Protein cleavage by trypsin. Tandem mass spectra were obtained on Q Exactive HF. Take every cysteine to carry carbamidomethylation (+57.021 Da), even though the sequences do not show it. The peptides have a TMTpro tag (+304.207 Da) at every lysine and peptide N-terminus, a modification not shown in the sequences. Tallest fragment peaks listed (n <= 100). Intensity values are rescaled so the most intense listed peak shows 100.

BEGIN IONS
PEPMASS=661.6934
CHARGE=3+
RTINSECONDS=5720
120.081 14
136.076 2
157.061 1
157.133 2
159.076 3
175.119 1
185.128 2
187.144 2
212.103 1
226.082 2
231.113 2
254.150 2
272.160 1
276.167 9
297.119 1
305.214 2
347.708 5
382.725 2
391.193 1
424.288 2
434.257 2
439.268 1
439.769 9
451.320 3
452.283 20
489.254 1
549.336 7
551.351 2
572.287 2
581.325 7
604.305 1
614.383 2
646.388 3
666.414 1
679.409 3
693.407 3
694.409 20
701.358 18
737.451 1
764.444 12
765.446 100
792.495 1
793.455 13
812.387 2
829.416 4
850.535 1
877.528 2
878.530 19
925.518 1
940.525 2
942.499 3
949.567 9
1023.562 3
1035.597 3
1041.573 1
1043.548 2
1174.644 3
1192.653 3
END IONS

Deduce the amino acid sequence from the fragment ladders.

The neutral mass of the precursor (m/z 661.6934, 3+) is 1982.058 Da.

y-ion ladder, read starting at the C-terminus, from H2O plus a proton (19.018):
y1 175.119: +156.101 = R
y2 276.167: +101.048 = T
y3 391.193: +115.026 = D
y5 604.305: +213.112 = maybe G + R, or N + V; order not shown
y6 701.358: +97.053 = P
y7 829.416: +128.058 = Q
y8 942.499: +113.083 = L/I
y9 1043.548: +101.049 = T
Taking the last y ion from MH+ leaves 939.52 = a stretch of undetermined residues

b ladder, starting at 1.007 for a proton, read from the N-terminus:
b1 452.283: +451.276 = F with the terminal +304.21
b2 549.336: +97.053 = P
b3 646.388: +97.052 = P
b4 793.455: +147.067 = F
b5 940.525: +147.070 = F
b6 1041.573: +101.048 = T

That gives FPPFFTLQP[gap 213.112]DTR; these steps do not settle the rest. L is written for L/I.

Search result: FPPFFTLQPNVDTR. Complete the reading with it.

213.112: NV, 213.111 by calculation
Whole peptide: calculated 1982.059 Da, measured 1982.058.

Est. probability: 99%
Fragment annotation: Imm-F at 120.081 | y1 at 175.119 | y2 at 276.167 | tag ion at 305.214 | y3 at 391.193 | a1 at 424.288 | b1 at 452.283 | b2 at 549.336 | y5 at 604.305 | b3 at 646.388 | y6 at 701.358 | b4 at 793.455 | y7-NH3 at 812.387 | y7 at 829.416 | b5 at 940.525 | y8 at 942.499 | b6-H2O at 1023.562 | b6 at 1041.573 | y9 at 1043.548